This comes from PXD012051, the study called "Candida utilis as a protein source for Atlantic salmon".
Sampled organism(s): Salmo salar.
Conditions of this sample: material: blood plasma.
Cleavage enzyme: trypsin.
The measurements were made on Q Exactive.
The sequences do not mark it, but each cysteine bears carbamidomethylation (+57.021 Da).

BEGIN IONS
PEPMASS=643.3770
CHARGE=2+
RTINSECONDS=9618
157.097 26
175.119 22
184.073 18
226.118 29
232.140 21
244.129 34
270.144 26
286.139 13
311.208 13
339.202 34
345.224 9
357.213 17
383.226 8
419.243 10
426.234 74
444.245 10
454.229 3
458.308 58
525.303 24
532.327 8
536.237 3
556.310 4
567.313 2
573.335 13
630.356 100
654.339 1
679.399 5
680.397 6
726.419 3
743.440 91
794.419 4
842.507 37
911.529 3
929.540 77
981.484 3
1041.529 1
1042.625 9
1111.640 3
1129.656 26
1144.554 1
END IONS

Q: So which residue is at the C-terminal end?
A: R = arginine.

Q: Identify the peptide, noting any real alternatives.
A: [+43.0058]-ISLSVLGDILGR
Match confidence: 90%

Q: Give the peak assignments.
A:
157.10: b1
175.12: y1
226.12: b2-H2O
232.14: y2
244.13: b2
286.14: internal LGD
339.20: b3-H2O
345.22: y3
357.21: b3
426.23: b4-H2O
444.25: b4
458.31: y4
525.30: b5-H2O
556.31: y5-NH3
573.34: y5
630.36: y6
726.42: y7-NH3
743.44: y7
842.51: y8
911.53: y9-H2O
929.54: y9
1042.63: y10
1111.64: b11
1129.66: y11

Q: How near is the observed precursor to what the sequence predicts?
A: The calculated m/z equals 643.3774; accordingly, the error equals -0.5 ppm.

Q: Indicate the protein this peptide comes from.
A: Alpha-2-macroglobulin (LOC106612537, A0ABM3FAY5), residues 971 to 982 (shared; other genes: 5).

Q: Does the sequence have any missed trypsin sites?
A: It has none.